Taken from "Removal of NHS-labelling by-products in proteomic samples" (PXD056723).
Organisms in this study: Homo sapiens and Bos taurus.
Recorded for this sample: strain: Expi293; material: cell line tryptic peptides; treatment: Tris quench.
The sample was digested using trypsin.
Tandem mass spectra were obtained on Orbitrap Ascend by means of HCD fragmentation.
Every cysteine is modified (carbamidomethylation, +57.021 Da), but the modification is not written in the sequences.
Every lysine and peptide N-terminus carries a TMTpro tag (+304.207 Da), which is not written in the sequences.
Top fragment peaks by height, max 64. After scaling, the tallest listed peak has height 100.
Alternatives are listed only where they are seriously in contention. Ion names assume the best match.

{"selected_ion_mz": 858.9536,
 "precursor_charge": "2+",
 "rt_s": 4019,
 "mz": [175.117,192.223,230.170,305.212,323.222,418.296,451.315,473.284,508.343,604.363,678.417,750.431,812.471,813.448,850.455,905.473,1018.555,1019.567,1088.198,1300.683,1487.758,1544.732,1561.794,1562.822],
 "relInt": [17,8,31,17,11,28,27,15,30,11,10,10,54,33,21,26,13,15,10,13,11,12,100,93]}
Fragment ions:
175.117 y1
473.284 y4
812.471 y7
418.296 b1
604.363 b3
905.473 b5
1018.555 b6
850.455 precursor-NH3^2
1019.567 b6 isotope
Possible identities:
1) LGEWDLPEAVQR (high, 99%)
Chemical formula: C71[13C]7H122N18[15N]2O23
Calculated monoisotopic mass: 1715.9167 Da
Error: -14.0 ppm
Matched intensity: 32%
Bond coverage: 6 of 11
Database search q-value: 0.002
Taxon: Homo sapiens
Order taken from the database: G2-E3, W4-D5, P7-E8, A9-Q11